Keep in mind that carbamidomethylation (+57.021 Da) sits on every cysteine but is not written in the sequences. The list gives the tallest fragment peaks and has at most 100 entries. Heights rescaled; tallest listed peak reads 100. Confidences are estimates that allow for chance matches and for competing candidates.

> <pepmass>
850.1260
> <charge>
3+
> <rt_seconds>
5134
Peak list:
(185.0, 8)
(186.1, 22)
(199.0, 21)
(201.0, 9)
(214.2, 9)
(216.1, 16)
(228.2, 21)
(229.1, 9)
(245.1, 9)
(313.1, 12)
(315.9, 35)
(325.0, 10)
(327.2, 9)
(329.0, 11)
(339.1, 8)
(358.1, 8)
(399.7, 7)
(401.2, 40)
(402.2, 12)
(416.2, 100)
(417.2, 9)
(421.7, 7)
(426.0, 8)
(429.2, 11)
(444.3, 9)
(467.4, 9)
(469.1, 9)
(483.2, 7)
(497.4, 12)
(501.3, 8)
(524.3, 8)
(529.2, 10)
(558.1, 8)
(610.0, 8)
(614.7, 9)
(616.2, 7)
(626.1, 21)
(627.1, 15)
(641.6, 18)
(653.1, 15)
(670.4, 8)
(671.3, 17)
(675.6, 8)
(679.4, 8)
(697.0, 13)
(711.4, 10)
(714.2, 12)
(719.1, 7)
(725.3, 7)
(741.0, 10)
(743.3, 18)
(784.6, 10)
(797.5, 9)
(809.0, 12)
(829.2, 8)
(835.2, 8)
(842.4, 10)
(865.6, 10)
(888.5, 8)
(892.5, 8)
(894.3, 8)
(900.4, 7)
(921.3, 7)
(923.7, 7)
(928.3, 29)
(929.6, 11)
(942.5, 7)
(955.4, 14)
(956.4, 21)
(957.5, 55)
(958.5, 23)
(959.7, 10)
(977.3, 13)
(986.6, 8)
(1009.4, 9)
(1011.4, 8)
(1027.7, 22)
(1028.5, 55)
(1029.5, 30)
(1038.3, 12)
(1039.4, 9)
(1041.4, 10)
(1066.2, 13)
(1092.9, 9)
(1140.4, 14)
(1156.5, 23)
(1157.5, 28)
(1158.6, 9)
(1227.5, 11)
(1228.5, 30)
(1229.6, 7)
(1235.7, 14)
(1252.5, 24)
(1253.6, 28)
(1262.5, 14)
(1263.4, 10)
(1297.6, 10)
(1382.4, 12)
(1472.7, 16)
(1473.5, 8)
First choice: NVVDANTAGIIVEPVQGEGGVIPATK (confidence 0.90)
Precursor mass error: +0.7 ppm; From protein: Acetylornithine aminotransferase (argD, D6GTY0); Neutral mass: 2547.356 Da; Residues the ladder does not order: N1-V3, D4-T7, A8-G9, V12-E13, P14-Q16, G17-V21, P23-K26
Peak labels: 313.1 is b3 | 416.2 is y4 | 417.2 is y4 iso1 | 421.7 is b9++ | 529.2 is y5 | 714.2 is b7 | 725.3 is y8-NH3 | 741.0 is y15++ | 797.5 is y16++ | 842.4 is b9 | 928.3 is y10 | 955.4 is b10 | 1252.5 is y13

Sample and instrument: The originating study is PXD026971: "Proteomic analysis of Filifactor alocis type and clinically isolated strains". organism=Filifactor alocis. The sample: material: cells; medium: fastidious anaerobe agar; time: 3 days; extract: tryptic digest (PreOmics iST). Cleavage enzyme: trypsin. Instrument = Orbitrap Fusion; fragmentation = HCD. MS2 resolution: low (0.5 m/z tolerance).